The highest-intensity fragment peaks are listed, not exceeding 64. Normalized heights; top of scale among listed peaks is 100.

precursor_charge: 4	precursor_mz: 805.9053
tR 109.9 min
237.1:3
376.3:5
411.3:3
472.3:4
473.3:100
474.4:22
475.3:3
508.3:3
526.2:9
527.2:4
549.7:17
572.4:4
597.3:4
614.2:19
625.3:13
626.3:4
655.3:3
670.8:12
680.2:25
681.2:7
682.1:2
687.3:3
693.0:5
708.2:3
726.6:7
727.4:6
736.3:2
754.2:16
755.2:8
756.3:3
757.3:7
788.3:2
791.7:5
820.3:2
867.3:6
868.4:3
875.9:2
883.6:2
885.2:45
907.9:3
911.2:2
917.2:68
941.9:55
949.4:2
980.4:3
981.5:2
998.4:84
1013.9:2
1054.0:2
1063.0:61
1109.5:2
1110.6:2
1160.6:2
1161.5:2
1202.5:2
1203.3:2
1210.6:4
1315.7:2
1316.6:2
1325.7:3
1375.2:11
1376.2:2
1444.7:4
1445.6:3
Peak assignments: 376.3: y1 +K[TMT6plex]; 473.3: y2 +P; 237.1: y2(2+); 572.4: y3 +V; 687.3: y4 +D; 549.7: y8(2+); 614.2: y9(2+) +E; 670.8: y10(2+) +L; 791.7: y12(2+) +EL; 680.2: b4; 820.3: b12(2+); 885.2: b13(2+) +E; 941.9: b14(2+) +L; 998.4: b15(2+) +L; 1160.6: b18(2+) +EPV; 883.6: y6-H2O; 474.4: y2 iso1; 681.2: b4 iso1
Rank 1: [TMT6plex]-SS[Phospho]PVPEM[Oxidation]LEESQELLEPVVDDVPK[TMT6plex] (80%) or [TMT6plex]-S[Phospho]SPVPEM[Oxidation]LEESQELLEPVVDDVPK[TMT6plex] (10%)
Too few site-determining ions to place the modification firmly.
Taxon: Homo sapiens

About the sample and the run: Sample organism: Homo sapiens. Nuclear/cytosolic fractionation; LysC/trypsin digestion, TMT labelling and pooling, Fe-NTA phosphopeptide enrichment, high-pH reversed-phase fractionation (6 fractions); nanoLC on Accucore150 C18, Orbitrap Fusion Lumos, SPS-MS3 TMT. Sample conditions: strain: HEK293T; material: cells; extract: phosphopeptide enrichment (Fe-NTA); fraction: 3. Peptides were generated by digestion with trypsin. The measurements used Orbitrap Fusion Lumos as the mass spectrometer and CID for fragmentation. Low-resolution MS/MS; allow 0.5 m/z on fragment masses.